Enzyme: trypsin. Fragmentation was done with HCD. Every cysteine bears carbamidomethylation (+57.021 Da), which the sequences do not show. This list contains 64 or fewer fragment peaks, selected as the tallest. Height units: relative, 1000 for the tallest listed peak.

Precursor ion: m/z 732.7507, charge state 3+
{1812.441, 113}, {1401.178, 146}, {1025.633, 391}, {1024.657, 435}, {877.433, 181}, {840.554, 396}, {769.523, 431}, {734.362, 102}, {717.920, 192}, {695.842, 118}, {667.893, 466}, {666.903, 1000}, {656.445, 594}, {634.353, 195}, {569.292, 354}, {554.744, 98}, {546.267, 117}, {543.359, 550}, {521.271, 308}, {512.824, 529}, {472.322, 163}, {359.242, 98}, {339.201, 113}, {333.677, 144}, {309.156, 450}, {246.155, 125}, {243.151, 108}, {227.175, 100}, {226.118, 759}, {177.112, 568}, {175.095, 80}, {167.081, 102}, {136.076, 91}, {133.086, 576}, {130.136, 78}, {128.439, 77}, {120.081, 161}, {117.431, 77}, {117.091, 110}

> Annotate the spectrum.
y13++: 666.903
int(PQ): 226.118
y6: 656.445
y5: 543.359
y10++: 512.824
int(PPN): 309.156
y10: 1024.657
y7: 769.523
y8: 840.554
int(PQLET): 569.292
b5: 521.271
b6: 634.353
y4: 472.322
y2: 246.155
int(LPQ): 339.201
int(LL): 227.175
y3: 359.242

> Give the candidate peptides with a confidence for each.
[Gln->pyro-Glu]-QALPQLETPPNPSALLALLAR, firm, 99%

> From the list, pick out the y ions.
y2, y3, y4, y5, y6, y7, y8, y10 and y13.

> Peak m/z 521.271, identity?
Assignment for m/z 521.271: b5, i.e. the first 5 residues (QALPQ), charge 1+.